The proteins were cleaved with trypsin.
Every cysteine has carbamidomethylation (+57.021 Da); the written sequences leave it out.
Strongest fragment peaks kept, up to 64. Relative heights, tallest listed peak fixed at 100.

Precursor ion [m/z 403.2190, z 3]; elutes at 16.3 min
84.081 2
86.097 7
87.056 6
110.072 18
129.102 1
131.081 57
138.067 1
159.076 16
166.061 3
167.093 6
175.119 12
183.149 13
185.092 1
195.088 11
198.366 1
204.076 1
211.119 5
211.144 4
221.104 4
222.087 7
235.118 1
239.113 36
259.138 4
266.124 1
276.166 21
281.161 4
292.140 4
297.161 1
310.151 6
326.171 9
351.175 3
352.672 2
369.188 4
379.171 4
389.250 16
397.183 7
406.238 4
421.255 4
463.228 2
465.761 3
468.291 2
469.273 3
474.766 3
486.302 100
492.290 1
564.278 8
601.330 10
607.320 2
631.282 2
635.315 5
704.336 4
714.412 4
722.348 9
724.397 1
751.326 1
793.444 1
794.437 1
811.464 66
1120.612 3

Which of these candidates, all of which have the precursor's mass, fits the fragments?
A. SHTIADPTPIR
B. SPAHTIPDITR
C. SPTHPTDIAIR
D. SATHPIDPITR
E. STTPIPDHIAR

Chosen: D (SATHPIDPITR). Matching b and y ions: 4 for A, 8 for B, 3 for C, 14 for D and 2 for E.

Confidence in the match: high
Marked peaks: 86.097 = imm L/I, 110.072 = imm H, 131.081 = a2, 159.076 = b2, 175.119 = y1, 183.149 = int PI-CO, 211.119 = int TH-CO, 211.144 = int PI, 221.104 = int TH-H2O, 235.118 = int HP, 239.113 = int TH, 259.138 = y2-NH3, 276.166 = y2, 292.140 = int ATH-H2O, 310.151 = int ATH, 326.171 = int PID, 352.672 = b7-H2O++, 369.188 = a4, 379.171 = b4-H2O, 389.250 = y3, 397.183 = b4, 406.238 = y7++, 463.228 = int HPID, 465.761 = y8-H2O++, 468.291 = y4-H2O, 469.273 = y4-NH3, 474.766 = y8++, 486.302 = y4, 601.330 = y5, 607.320 = b6, 704.336 = b7-H2O, 714.412 = y6, 722.348 = b7, 794.437 = y7-NH3, 811.464 = y7, 1120.612 = y10